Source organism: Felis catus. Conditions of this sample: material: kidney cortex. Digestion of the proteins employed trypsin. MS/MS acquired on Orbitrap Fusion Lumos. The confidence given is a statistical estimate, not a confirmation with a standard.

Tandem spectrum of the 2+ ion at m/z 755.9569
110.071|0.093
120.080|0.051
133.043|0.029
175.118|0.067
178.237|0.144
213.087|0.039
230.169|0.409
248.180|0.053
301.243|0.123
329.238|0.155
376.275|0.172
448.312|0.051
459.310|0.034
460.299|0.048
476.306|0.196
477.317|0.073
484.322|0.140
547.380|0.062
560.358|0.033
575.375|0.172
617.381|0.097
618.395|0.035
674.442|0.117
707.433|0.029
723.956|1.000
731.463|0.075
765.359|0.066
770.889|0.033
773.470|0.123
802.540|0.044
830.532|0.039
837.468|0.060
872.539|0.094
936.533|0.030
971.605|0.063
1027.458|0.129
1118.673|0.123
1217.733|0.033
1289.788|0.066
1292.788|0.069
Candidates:
#1 (tmt)-VFVVGVGM(ox)TK(tmt) 0.99
Modifications: a TMT 6/10/11-plex tag on the N-terminus, oxidation on M8 and a TMT 6/10/11-plex tag on K10; Formula: C64[13C]8H121N13[15N]2O17S; Calculated monoisotopic mass: 1509.8995 Da; Precursor mass error: -0.1 ppm; Matched intensity: 77%; Cleavages seen: 8 of 9; Protein's organism: Felis catus; Neutral mass: 1509.899 Da; Order not shown by the fragments: G7-M8
Ions assigned:
120.080 immonium F
230.169 tag ion
301.243 a1
329.238 b1
376.275 y1
448.312 a2
459.310 y2-H2O
460.299 y2-NH3
476.306 b2
477.317 y2
547.380 a3
560.358 y3-CH4SO
575.375 b3
617.381 y4-CH4SO
674.442 b4
723.956 precursor-CH4SO²⁺
731.463 b5
773.470 y6-CH4SO
802.540 a6
830.532 b6
837.468 y6
872.539 y7-CH4SO
936.533 y7
971.605 y8-CH4SO
1118.673 y9-CH4SO